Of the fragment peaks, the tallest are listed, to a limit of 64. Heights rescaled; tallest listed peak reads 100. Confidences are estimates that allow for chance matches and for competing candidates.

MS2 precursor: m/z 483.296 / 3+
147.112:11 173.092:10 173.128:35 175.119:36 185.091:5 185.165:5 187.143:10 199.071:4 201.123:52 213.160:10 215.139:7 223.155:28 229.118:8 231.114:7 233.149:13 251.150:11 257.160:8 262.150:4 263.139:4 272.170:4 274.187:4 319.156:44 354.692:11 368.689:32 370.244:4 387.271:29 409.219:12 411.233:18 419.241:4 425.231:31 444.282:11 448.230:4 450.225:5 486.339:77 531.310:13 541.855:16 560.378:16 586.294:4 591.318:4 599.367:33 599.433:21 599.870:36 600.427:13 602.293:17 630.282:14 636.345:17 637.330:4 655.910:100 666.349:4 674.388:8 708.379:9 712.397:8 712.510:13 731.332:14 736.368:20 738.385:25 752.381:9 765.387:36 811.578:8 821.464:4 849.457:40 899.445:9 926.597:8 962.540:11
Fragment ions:
mz,ion
175.119,y(1) +R
274.187,y(2) +V
387.271,y(3) +L
486.339,y(4) +V
712.510,y(6) +LI
811.578,y(7) +V
926.597,y(8) +D
541.855,y(9)^2 +R
599.367,y(10)^2 +D
655.910,y(11)^2 +I
251.150,b(2) +HI
319.156,b(5)^2 +DRD
736.368,b(6) +V
368.689,b(6)^2
849.457,b(7) +L
425.231,b(7)^2
962.540,b(8) +I
531.310,b(9)^2 +V
257.160,y(2)-NH3
370.244,y(3)-NH3
223.155,a(2)
708.379,a(6)
821.464,a(7)
185.165,int. VL-CO
201.123,int. ID-CO
213.160,int. VL
229.118,int. ID
599.870,y(10)^2 13C
ID: HIDRDVLIVLVR (very strong, 99%)
PTMs: none | Formula: C65H114N20O17 | Monoisotopic mass: 1446.8671 Da | Matched intensity: 63% | Bonds covered: 11 of 11 | Precursor neutral mass: 1446.866 Da | Order taken from the database: none

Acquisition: Species: Homo sapiens. The sample: strain: NB4; material: cells; medium: RPMI-1640; method: label-free nanoLC-MS/MS, Q Exactive, Top10 HCD. Fragmentation method: HCD.